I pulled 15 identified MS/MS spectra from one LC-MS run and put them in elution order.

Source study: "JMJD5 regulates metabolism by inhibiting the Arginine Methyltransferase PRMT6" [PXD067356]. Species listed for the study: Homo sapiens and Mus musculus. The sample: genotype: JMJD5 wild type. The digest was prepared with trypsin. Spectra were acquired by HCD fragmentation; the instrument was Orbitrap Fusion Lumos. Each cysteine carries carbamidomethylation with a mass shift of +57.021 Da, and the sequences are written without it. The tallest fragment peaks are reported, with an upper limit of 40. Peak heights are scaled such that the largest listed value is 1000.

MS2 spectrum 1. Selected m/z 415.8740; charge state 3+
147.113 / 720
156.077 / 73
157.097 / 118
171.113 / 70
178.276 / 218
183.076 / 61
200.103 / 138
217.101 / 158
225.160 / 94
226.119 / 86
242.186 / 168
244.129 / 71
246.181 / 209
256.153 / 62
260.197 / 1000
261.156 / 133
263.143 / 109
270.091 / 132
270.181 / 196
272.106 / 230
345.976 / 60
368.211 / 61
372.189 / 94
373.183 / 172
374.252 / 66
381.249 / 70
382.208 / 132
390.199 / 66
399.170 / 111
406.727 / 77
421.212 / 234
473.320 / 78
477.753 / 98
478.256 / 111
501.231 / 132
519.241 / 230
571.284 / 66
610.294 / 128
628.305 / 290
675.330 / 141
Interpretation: SREPTGVEENK
Confidence in the match: 0.99
Other possibilities: none
Bond coverage: 7 of 10 | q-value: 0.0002 | Observed mass: 1244.600 Da
Interpreted peaks: {"147.113": "y(1)", "244.129": "y(2)-NH3", "261.156": "y(2)", "372.189": "y(3)-H2O", "373.183": "b(3)", "390.199": "y(3)", "501.231": "y(4)-H2O", "519.241": "y(4)", "571.284": "b(5)", "610.294": "b(6)-H2O", "628.305": "b(6)", "675.330": "y(6)"}

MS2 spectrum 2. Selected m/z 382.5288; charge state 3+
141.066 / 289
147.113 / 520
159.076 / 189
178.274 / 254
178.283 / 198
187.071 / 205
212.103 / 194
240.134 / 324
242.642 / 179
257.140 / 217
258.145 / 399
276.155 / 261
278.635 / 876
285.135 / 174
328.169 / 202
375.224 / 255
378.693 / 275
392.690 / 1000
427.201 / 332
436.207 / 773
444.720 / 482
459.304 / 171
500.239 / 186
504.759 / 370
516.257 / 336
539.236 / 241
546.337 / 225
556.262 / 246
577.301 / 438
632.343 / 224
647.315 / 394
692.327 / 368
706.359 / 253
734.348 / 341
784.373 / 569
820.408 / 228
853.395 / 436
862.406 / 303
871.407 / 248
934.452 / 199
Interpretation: HFRDVESQK
Confidence in the match: 0.99
Other possibilities: none
Bond coverage: 7 of 8 | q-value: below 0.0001 | Observed mass: 1144.565 Da
Interpreted peaks: {"147.113": "y(1)", "257.140": "a(2)", "258.145": "y(2)-NH3", "278.635": "b(4) 2+", "285.135": "b(2)", "328.169": "b(5) 2+", "392.690": "b(6) 2+", "427.201": "b(7)-H2O 2+", "436.207": "b(7) 2+", "500.239": "b(8) 2+", "504.759": "y(8) 2+", "539.236": "b(4)-NH3", "556.262": "b(4)", "784.373": "b(6)", "853.395": "b(7)-H2O", "871.407": "b(7)"}
Probable second peptide in the scan: IPNNCSGVRK/3 at m/z 382.20, with y(4) 459.304, y(5) 546.337, y(7) 820.408, y(8) 934.452

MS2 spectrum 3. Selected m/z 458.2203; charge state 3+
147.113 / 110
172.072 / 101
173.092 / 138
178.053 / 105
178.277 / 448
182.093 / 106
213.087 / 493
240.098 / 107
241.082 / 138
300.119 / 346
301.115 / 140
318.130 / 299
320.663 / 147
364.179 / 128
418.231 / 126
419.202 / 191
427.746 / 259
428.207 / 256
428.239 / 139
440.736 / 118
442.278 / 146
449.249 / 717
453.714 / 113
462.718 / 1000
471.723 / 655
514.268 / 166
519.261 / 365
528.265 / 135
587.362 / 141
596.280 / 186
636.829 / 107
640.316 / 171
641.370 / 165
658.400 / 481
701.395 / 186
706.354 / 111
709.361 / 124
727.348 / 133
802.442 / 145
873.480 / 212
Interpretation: TRSGTHSQSLPDS
Confidence in the match: 0.90
Other possibilities: none
Bond coverage: 5 of 12 | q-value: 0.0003 | Observed mass: 1371.639 Da
Interpreted peaks: {"213.087": "internal PD", "300.119": "y(3)-H2O", "318.130": "y(3)", "320.663": "b(6) 2+", "364.179": "b(7) 2+", "419.202": "b(8)-H2O 2+", "428.207": "b(8) 2+", "462.718": "b(9)-H2O 2+", "471.723": "b(9) 2+", "519.261": "b(10)-H2O 2+", "528.265": "b(10) 2+", "640.316": "b(6)", "727.348": "b(7)"}

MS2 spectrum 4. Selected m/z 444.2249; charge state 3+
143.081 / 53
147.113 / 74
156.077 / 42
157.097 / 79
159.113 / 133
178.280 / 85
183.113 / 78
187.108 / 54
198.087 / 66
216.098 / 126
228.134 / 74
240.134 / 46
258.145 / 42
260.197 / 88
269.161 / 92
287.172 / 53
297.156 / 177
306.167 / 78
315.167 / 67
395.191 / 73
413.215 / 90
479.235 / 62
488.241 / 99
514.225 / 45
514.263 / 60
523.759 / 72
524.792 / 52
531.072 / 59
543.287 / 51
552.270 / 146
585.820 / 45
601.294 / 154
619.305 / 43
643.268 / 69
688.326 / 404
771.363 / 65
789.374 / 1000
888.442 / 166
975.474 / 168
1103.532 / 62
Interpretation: GAVGASVTSSTHEK
Confidence in the match: 0.99
Other possibilities: none
Bond coverage: 10 of 13 | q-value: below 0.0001 | Observed mass: 1329.653 Da
Interpreted peaks: {"147.113": "y(1)", "157.097": "internal VG", "159.113": "internal SV-CO", "187.108": "internal SV", "198.087": "internal GAS-H2O", "216.098": "internal GAS", "228.134": "b(3)", "258.145": "y(2)-H2O", "315.167": "internal VGAS", "395.191": "y(7) 2+", "413.215": "y(3)", "479.235": "y(9)-H2O 2+", "488.241": "y(9) 2+", "514.263": "y(4)", "523.759": "y(10) 2+", "552.270": "y(11) 2+", "601.294": "y(5)", "688.326": "y(6)", "771.363": "y(7)-H2O", "789.374": "y(7)", "888.442": "y(8)", "975.474": "y(9)", "1103.532": "y(11)"}

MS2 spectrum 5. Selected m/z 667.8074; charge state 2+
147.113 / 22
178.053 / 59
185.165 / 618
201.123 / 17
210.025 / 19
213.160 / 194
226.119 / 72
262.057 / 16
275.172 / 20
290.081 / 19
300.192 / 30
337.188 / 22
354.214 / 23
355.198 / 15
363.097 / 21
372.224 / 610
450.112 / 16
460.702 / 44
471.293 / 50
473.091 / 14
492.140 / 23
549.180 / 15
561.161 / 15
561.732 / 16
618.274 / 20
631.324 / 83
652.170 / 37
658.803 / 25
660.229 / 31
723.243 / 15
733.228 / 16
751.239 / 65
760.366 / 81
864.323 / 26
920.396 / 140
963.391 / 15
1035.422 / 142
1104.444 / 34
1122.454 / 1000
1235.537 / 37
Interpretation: VISDCECVPQK
Confidence in the match: 0.99
Other possibilities: none
Bond coverage: 10 of 10 | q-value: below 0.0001 | Observed mass: 1333.600 Da
Interpreted peaks: {"147.113": "y(1)", "185.165": "a(2)", "201.123": "internal IS", "213.160": "b(2)", "226.119": "internal PQ", "275.172": "y(2)", "290.081": "internal CE", "300.192": "b(3)", "354.214": "y(3)-H2O", "355.198": "y(3)-NH3", "363.097": "internal SDC", "372.224": "y(3)", "450.112": "internal CEC", "460.702": "y(7) 2+", "471.293": "y(4)", "492.140": "internal SDCE", "549.180": "internal CECV", "561.732": "y(9) 2+", "618.274": "y(10) 2+", "631.324": "y(5)", "658.803": "p-H2O 2+", "760.366": "y(6)", "864.323": "b(7)", "920.396": "y(7)", "963.391": "b(8)", "1035.422": "y(8)", "1104.444": "y(9)-H2O", "1122.454": "y(9)", "1235.537": "y(10)"}

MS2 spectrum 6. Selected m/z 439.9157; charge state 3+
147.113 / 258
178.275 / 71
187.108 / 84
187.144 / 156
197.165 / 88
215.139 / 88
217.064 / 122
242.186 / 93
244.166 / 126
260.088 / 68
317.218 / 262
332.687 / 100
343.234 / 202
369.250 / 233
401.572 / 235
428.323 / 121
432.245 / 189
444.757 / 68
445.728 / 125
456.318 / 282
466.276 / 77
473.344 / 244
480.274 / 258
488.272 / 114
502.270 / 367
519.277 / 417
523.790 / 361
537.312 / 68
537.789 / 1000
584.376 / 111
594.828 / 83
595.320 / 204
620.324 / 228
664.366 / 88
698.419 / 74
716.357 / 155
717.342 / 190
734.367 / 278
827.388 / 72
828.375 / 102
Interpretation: KITLQNTSDGIK
Confidence in the match: 0.99
Other possibilities: none
Bond coverage: 10 of 11 | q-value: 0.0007 | Observed mass: 1316.725 Da
Interpreted peaks: {"147.113": "y(1)", "242.186": "b(2)", "260.088": "internal SDG", "317.218": "y(3)", "343.234": "b(3)", "428.323": "a(4)", "432.245": "y(4)", "456.318": "b(4)", "519.277": "y(5)", "584.376": "b(5)", "595.320": "y(11) 2+", "620.324": "y(6)", "698.419": "b(6)", "716.357": "y(7)-H2O", "717.342": "y(7)-NH3", "734.367": "y(7)"}

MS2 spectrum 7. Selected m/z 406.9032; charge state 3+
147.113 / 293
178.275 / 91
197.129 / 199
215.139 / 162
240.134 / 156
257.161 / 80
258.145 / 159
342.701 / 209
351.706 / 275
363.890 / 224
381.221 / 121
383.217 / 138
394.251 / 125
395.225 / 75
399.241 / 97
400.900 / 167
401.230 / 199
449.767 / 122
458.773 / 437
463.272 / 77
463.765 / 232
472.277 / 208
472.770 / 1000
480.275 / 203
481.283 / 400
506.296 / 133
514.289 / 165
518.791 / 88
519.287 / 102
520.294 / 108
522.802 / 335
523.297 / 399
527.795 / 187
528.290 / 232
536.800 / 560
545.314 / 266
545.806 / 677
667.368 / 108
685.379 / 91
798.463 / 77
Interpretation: EIRFRIEQK
Confidence in the match: 0.98
Other possibilities: none
Bond coverage: 4 of 8 | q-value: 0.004 | Observed mass: 1217.688 Da
Interpreted peaks: {"147.113": "y(1)", "215.139": "a(2)", "257.161": "y(2)-H2O", "258.145": "y(2)-NH3", "342.701": "b(5)-H2O 2+", "351.706": "b(5) 2+", "363.890": "y(8) 3+", "381.221": "b(3)-H2O", "400.900": "p-H2O 3+", "401.230": "p-NH3 3+", "463.765": "b(7)-H2O 2+", "472.770": "b(7) 2+", "480.275": "y(7)-NH3 2+", "527.795": "b(8)-H2O 2+", "528.290": "b(4)-H2O", "536.800": "b(8) 2+", "685.379": "b(5)-NH3", "798.463": "b(6)-NH3"}

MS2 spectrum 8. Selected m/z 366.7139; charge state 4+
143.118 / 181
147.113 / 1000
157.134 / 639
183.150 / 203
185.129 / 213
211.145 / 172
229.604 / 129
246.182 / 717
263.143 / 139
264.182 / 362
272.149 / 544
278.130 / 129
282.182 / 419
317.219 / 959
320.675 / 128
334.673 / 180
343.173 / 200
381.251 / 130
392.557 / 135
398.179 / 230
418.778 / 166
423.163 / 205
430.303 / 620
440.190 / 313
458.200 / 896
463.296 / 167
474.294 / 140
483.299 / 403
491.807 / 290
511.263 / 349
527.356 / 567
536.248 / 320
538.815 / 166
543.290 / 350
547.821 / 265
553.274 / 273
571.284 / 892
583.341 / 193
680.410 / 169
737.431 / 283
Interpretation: ALNAEEARLLHVK
Confidence in the match: 0.99
Other possibilities: none
Bond coverage: 7 of 12 | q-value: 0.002 | Observed mass: 1462.826 Da
Interpreted peaks: {"147.113": "y(1)", "157.134": "a(2)", "185.129": "b(2)", "246.182": "y(2)", "418.778": "y(7) 2+", "474.294": "y(8)-H2O 2+", "483.299": "y(8) 2+", "538.815": "y(9)-H2O 2+", "547.821": "y(9) 2+", "583.341": "y(10) 2+"}
Probable second peptide in the scan: DGERLPLAVK/3 at m/z 366.55, with y(3) 317.219, y(4) 430.303, b(4) 458.200, y(5) 527.356, b(5) 571.284

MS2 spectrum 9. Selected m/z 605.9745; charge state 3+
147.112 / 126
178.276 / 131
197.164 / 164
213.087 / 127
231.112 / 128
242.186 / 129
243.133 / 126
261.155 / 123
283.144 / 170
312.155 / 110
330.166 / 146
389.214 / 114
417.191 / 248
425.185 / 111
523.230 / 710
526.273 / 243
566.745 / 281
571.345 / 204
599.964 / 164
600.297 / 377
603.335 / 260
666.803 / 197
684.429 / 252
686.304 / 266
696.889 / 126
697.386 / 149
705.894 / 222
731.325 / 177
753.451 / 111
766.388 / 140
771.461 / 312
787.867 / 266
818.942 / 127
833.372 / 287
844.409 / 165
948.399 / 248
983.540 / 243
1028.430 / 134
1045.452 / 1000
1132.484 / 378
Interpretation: KLIESLSPDFCHQNK
Confidence in the match: 0.99
Other possibilities: none
Bond coverage: 14 of 14 | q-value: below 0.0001 | Observed mass: 1814.902 Da
Interpreted peaks: {"147.112": "y(1)", "213.087": "internal PD", "242.186": "b(2)", "243.133": "internal IE", "261.155": "y(2)", "312.155": "internal IES-H2O", "330.166": "internal IES", "389.214": "y(3)", "417.191": "y(6) 2+", "523.230": "y(8) 2+", "526.273": "y(4)", "566.745": "y(9) 2+", "571.345": "b(5)", "599.964": "p-H2O 3+", "600.297": "p-NH3 3+", "666.803": "y(11) 2+", "684.429": "b(6)", "686.304": "y(5)", "731.325": "y(12) 2+", "753.451": "b(7)-H2O", "771.461": "b(7)", "787.867": "y(13) 2+", "833.372": "y(6)", "844.409": "y(14) 2+", "948.399": "y(7)", "983.540": "b(9)", "1028.430": "y(8)-NH3", "1045.452": "y(8)", "1132.484": "y(9)"}

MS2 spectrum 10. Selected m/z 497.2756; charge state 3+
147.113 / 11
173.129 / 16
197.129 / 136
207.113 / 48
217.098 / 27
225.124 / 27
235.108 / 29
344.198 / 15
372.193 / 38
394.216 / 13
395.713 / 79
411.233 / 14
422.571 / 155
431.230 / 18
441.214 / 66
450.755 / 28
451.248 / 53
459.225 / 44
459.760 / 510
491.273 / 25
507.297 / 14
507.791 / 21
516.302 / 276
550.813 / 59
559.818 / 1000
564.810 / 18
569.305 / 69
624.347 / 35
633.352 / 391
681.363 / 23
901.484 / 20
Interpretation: [-17.0265]-QLFSLPSRTRSSK
Confidence in the match: 0.99
Other possibilities: none
Bond coverage: 6 of 12 | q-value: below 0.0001 | Observed mass: 1488.805 Da
Interpreted peaks: {"147.113": "y(1)", "197.129": "a(2)", "207.113": "b(2)-H2O", "217.098": "internal FS-H2O", "225.124": "b(2)", "235.108": "internal FS", "344.198": "a(3)", "372.193": "b(3)", "411.233": "y(7) 2+", "422.571": "y(11) 3+", "431.230": "a(4)", "441.214": "b(4)-H2O", "450.755": "y(8)-H2O 2+", "451.248": "y(8)-NH3 2+", "459.225": "b(4)", "459.760": "y(8) 2+", "491.273": "p-H2O 3+", "507.297": "y(9)-H2O 2+", "507.791": "y(9)-NH3 2+", "516.302": "y(9) 2+", "550.813": "y(10)-H2O 2+", "559.818": "y(10) 2+", "624.347": "y(11)-H2O 2+", "633.352": "y(11) 2+", "901.484": "y(8)-NH3"}

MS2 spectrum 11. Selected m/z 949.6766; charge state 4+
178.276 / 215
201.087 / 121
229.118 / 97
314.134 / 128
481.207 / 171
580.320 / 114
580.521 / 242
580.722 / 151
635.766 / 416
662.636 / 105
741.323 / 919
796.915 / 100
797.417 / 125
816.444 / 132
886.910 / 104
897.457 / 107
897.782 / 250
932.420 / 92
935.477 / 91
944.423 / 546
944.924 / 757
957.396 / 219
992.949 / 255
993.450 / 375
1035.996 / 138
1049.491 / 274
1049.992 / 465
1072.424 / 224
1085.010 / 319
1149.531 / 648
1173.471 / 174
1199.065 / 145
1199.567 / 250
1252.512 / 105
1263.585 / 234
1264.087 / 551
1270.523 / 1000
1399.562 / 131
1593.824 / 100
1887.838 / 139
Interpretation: SWDFLNSYRHTHLDDPIAEVEPTDSEPYSCSK
Confidence in the match: 0.90
Other possibilities: none
Bond coverage: 13 of 31 | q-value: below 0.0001 | Observed mass: 3794.677 Da
Interpreted peaks: {"201.087": "internal AE", "229.118": "internal LD", "314.134": "internal PTD", "481.207": "y(4)", "635.766": "y(11) 2+", "741.323": "y(6)", "886.910": "b(14) 2+", "944.423": "b(15) 2+", "944.924": "b(15) 2+ isotope", "957.396": "y(8)", "992.949": "b(16) 2+", "993.450": "b(16) 2+ isotope", "1049.491": "b(17) 2+", "1049.992": "b(17) 2+ isotope", "1072.424": "y(9)", "1085.010": "b(18) 2+", "1149.531": "b(19) 2+", "1173.471": "y(10)", "1199.065": "b(20) 2+", "1199.567": "b(20) 2+ isotope", "1252.512": "y(11)-H2O", "1263.585": "b(21) 2+", "1264.087": "b(21) 2+ isotope", "1270.523": "y(11)", "1399.562": "y(12)", "1887.838": "b(15)"}

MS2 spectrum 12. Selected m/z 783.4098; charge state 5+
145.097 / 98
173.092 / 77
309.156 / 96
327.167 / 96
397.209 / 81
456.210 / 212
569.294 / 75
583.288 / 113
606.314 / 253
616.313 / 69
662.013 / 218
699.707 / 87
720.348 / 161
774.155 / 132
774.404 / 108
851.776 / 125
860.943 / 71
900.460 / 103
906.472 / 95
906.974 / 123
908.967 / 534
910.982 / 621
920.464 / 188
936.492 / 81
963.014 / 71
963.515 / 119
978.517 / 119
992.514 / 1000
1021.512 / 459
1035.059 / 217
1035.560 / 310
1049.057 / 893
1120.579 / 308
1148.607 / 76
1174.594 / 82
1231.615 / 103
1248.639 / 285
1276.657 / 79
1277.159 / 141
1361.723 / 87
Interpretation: TALWHRLQGRPFVEEYIPTQEIQVTSIHWSYK
Confidence in the match: 0.90
Other possibilities: none
Bond coverage: 12 of 31 | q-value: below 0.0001 | Observed mass: 3912.013 Da
Interpreted peaks: {"145.097": "a(2)", "173.092": "b(2)", "309.156": "internal PTQ-H2O", "327.167": "internal PTQ", "397.209": "y(3)", "456.210": "internal PTQE", "569.294": "internal PTQEI", "583.288": "y(4)", "606.314": "y(15) 3+", "616.313": "y(10)-NH3 2+", "662.013": "b(16) 3+", "699.707": "b(17) 3+", "720.348": "y(5)", "900.460": "y(15)-NH3 2+", "908.967": "y(15) 2+", "910.982": "b(15) 2+", "920.464": "y(7)", "992.514": "b(16) 2+", "1021.512": "y(8)", "1049.057": "b(17) 2+", "1120.579": "y(9)", "1231.615": "y(10)-NH3", "1248.639": "y(10)", "1276.657": "b(21) 2+", "1277.159": "b(21) 2+ isotope", "1361.723": "y(11)"}

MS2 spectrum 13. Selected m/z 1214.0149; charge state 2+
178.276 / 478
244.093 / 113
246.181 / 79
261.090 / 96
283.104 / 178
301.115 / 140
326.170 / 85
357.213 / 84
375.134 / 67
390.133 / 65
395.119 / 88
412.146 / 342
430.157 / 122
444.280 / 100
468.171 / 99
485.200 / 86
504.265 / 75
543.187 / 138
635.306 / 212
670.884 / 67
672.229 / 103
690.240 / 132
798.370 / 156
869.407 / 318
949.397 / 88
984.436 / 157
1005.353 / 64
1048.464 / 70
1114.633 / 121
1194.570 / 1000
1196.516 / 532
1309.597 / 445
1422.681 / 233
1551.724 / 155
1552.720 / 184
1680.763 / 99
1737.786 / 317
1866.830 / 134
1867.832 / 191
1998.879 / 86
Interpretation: EGNEMEGEELDPLDAYMEEVK
Confidence in the match: 0.99
Other possibilities: none
Bond coverage: 15 of 20 | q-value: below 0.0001 | Observed mass: 2426.015 Da
Interpreted peaks: {"244.093": "internal NE", "246.181": "y(2)", "261.090": "internal EM", "283.104": "b(3)-H2O", "301.115": "b(3)", "326.170": "internal LDP", "357.213": "y(3)-H2O", "375.134": "internal NEM", "390.133": "internal EME", "412.146": "b(4)-H2O", "430.157": "b(4)", "504.265": "y(4)", "543.187": "b(5)-H2O", "635.306": "y(5)", "672.229": "b(6)-H2O", "690.240": "b(6)", "798.370": "y(6)", "869.407": "y(7)", "984.436": "y(8)", "1005.353": "b(9)", "1194.570": "y(10)", "1309.597": "y(11)", "1422.681": "y(12)", "1551.724": "y(13)", "1552.720": "y(13) isotope", "1680.763": "y(14)", "1737.786": "y(15)", "1866.830": "y(16)", "1867.832": "y(16) isotope"}

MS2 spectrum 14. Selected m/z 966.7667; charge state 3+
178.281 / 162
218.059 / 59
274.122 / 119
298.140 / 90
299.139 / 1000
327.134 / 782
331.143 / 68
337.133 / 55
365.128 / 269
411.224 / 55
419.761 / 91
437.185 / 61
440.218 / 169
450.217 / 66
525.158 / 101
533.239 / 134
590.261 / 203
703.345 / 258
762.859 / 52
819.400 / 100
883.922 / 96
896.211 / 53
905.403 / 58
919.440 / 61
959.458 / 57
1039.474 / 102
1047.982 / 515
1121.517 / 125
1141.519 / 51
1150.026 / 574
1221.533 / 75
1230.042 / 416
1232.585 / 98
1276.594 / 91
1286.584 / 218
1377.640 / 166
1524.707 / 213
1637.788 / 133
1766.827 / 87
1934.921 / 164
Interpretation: YYLCGFCPAELFTNTRSDLGPCEK
Confidence in the match: 0.99
Other possibilities: none
Bond coverage: 16 of 23 | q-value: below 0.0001 | Observed mass: 2897.278 Da
Interpreted peaks: {"218.059": "internal CG", "274.122": "internal LC", "298.140": "internal PAE", "299.139": "a(2)", "327.134": "b(2)", "331.143": "internal LCG", "365.128": "internal CGF", "411.224": "internal PAEL", "437.185": "internal YLC", "440.218": "b(3)", "525.158": "internal CGFC", "533.239": "y(4)", "590.261": "y(5)", "703.345": "y(6)", "762.859": "y(13) 2+", "819.400": "y(14) 2+", "883.922": "y(15) 2+", "905.403": "y(8)", "919.440": "y(16) 2+", "959.458": "y(17)-NH3 2+", "1039.474": "y(18)-NH3 2+", "1047.982": "y(18) 2+", "1121.517": "y(19) 2+", "1141.519": "y(20)-NH3 2+", "1150.026": "y(20) 2+", "1221.533": "y(21)-NH3 2+", "1230.042": "y(21) 2+", "1276.594": "y(11)", "1286.584": "y(22) 2+", "1377.640": "y(12)", "1524.707": "y(13)", "1637.788": "y(14)", "1766.827": "y(15)", "1934.921": "y(17)"}

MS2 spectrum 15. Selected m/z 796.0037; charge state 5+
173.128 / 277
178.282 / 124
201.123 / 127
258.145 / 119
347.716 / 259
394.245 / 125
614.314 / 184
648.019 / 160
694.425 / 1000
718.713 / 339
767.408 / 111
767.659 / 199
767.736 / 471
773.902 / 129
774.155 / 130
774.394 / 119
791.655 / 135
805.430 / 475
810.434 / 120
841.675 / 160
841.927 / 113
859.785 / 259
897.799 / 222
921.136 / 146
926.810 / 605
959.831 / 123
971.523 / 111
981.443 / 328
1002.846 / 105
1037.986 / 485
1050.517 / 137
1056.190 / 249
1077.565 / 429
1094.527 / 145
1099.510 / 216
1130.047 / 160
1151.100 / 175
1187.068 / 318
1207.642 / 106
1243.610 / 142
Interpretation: SLGIENPVCEVSNYLFPDCRVISGHQEALRFLQK
Confidence in the match: 0.90
Other possibilities: none
Bond coverage: 13 of 33 | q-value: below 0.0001 | Observed mass: 3974.982 Da
Interpreted peaks: {"173.128": "a(2)", "201.123": "b(2)", "258.145": "b(3)", "394.245": "y(6)-NH3 2+", "614.314": "b(6)", "648.019": "y(16) 3+", "718.713": "y(18) 3+", "767.736": "y(19) 3+", "805.430": "y(20) 3+", "810.434": "b(8)", "859.785": "y(21) 3+", "897.799": "y(22) 3+", "926.810": "y(23) 3+", "959.831": "y(24) 3+", "971.523": "y(16) 2+", "1002.846": "y(25) 3+", "1056.190": "y(26) 3+", "1077.565": "y(18) 2+", "1099.510": "b(10)", "1151.100": "y(19) 2+", "1207.642": "y(20) 2+"}